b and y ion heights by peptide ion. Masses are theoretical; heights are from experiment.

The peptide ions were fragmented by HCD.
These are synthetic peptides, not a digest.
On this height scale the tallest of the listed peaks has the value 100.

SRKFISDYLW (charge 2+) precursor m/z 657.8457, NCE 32
205.097 91 y1
244.140 6 b2
318.181 37 y2
360.214 5 b6 2+
372.235 6 b3
417.727 26 b7 2+
481.245 4 y3
499.259 41 b8 2+
519.304 11 b4
555.801 17 b9 2+
632.388 25 b5
719.420 12 b6
834.447 100 b7
997.510 94 b8
1110.594 66 b9

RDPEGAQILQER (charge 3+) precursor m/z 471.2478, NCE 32
175.119 22 y1
249.619 6 b4 2+
272.135 18 b2
273.156 5 y4 2+
278.130 8 b5 2+
304.162 13 y2
313.648 12 b6 2+
369.188 7 b3
377.678 3 b7 2+
432.220 49 y3
434.220 2 b8 2+
498.231 19 b4
545.304 100 y4
555.252 79 b5
626.289 47 b6
658.388 60 y5
754.348 56 b7
786.447 13 y6
867.432 8 b8

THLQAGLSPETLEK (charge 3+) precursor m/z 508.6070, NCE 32
147.113 13 y1
239.114 35 b2
240.632 4 b4 2+
276.155 16 y2
304.661 9 b6 2+
352.198 25 b3
358.695 99 y6 2+
361.203 4 b7 2+
389.239 10 y3
402.211 19 y7 2+
404.719 16 b8 2+
480.257 27 b4
490.287 31 y4
551.294 14 b5
608.315 83 b6
619.330 25 y5
716.383 100 y6
721.399 33 b7
803.415 35 y7
808.431 5 b8
916.499 3 y8
973.520 2 y9

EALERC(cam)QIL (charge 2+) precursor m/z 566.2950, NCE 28
132.102 28 y1
201.087 26 b2
245.186 27 y2
314.171 4 b3
444.206 32 b7 2+
466.255 5 y7 2+
500.748 13 b8 2+
599.315 8 b5
689.376 22 y5
759.345 11 b6
818.419 37 y6
887.404 100 b7
931.503 38 y7
1000.488 19 b8
1002.540 5 y8

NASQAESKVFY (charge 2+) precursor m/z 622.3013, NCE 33
182.081 76 y1
186.087 100 b2
273.119 14 b3
329.150 59 y2
401.178 10 b4
408.696 6 b8 2+
428.218 3 y3
472.215 17 b5
556.313 13 y4
601.258 11 b6
643.345 41 y5
688.290 12 b7
772.388 25 y6
816.385 17 b8
843.425 38 y7
915.453 52 b9
971.483 11 y8
1058.515 19 y9
1062.521 24 b10

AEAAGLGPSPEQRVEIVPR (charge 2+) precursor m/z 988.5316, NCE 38
175.119 40 y1
201.087 65 b2
272.124 65 b3
272.172 100 y2
343.161 8 b4
371.240 28 y3
400.183 30 b5
484.324 70 y4
513.267 13 b6
570.288 3 b7
611.849 24 y10 2+
613.367 20 y5
703.891 19 y12 2+
712.435 26 y6
732.402 32 y13 2+
788.944 9 y14 2+
817.455 13 y15 2+
852.973 14 y16 2+
888.492 94 y17 2+
996.595 15 y8
1222.690 3 y10
1264.628 9 b13
1363.696 3 b14
1406.775 8 y12
1463.797 4 y13
1492.739 30 b15
1605.823 3 b16
1704.891 9 b17

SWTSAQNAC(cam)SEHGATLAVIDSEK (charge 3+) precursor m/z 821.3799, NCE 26
274.119 44 b2
363.187 8 y3
375.166 8 b3
478.214 6 y4
591.298 10 y5
620.830 7 y12 2+
761.404 8 y7
808.883 11 y15 2+
844.401 13 y16 2+
901.423 29 y17 2+
965.452 29 y18 2+
1000.971 26 y19 2+
1044.487 62 y20 2+
1046.573 5 y10
1095.011 100 y21 2+
1103.594 8 y11
1158.514 10 b22 2+
1456.728 4 y14

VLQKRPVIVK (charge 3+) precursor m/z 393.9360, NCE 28
147.113 29 y1
213.160 12 b2
246.181 17 y2
313.211 3 b5 2+
341.218 2 b3
356.247 2 y6 2+
359.265 2 y3
361.737 4 b6 2+
411.271 9 b7 2+
420.295 20 y7 2+
467.813 18 b8 2+
484.324 75 y8 2+
517.348 3 b9 2+
540.866 100 y9 2+
555.386 5 y5
711.488 3 y6
722.467 20 b6
821.536 18 b7
934.620 19 b8

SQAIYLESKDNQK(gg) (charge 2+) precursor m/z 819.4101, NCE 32
216.098 64 b2
261.156 20 y1
287.135 100 b3
400.219 16 b4
503.257 4 y3
563.282 7 b5
746.379 9 y5
833.411 21 y6
962.454 31 y7
1075.538 30 y8
1238.601 47 y9
1351.685 11 y10
1422.722 5 y11

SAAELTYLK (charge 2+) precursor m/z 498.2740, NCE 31
147.113 26 y1
159.076 88 b2
230.114 22 b3
260.197 17 y2
319.200 1 y5 2+
359.156 7 b4
419.239 2 y7 2+
423.260 18 y3
472.240 1 b5
524.308 31 y4
637.392 52 y5
766.435 44 y6
837.472 100 y7
908.509 6 y8